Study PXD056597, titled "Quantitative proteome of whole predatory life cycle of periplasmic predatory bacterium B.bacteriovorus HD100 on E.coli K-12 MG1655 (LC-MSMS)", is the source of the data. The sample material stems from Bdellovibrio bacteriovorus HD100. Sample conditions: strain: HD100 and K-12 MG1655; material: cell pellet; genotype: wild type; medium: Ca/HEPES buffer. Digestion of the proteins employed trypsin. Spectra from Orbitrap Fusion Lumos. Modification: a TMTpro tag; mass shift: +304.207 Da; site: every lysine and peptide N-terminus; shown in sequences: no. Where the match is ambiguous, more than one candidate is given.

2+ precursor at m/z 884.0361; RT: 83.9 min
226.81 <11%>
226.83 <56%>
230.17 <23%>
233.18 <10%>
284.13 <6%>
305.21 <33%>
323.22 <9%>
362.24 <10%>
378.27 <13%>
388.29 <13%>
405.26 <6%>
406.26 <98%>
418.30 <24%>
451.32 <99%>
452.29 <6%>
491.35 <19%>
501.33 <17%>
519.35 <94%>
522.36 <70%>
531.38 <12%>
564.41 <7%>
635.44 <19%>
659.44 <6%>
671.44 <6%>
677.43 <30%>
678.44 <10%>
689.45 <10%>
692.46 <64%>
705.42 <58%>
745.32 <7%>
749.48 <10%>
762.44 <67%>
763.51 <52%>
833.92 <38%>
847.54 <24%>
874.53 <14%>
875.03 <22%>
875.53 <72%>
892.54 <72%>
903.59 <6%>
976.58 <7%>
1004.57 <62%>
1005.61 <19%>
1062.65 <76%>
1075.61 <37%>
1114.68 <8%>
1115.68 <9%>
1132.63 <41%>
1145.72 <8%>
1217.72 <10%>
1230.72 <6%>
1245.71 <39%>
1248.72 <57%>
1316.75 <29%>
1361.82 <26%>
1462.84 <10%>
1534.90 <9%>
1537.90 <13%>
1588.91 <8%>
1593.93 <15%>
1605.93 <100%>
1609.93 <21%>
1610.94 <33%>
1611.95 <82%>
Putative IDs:
1. TIWGIEAGLAK, 0.99
Modifications: only the fixed ones
Molecular formula: C70[13C]14H137N15[15N]4O21
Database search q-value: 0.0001
Protein: Lipoprotein (Bd3380, Q6MI02)
Position in protein: 102-112
Residues whose order the peaks leave open: none
Fragment ions: intact tag 305.21, a1 378.27, b1 406.26, y1 451.32, a2 491.35, b2-H2O 501.33, b2 519.35, y2 522.36, y3 635.44, a3 677.43, y4 692.46, b3 705.42, b4 762.44, y5 763.51, a5 847.54, y6-H2O 874.53, precursor-H2O++ 875.03, b5 875.53, y6 892.54, a6 976.58, b6 1004.57, y8 1062.65, b7 1075.61, b8 1132.63, a9 1217.72, y9-H2O 1230.72, b9 1245.71, y9 1248.72, b10 1316.75, y10 1361.82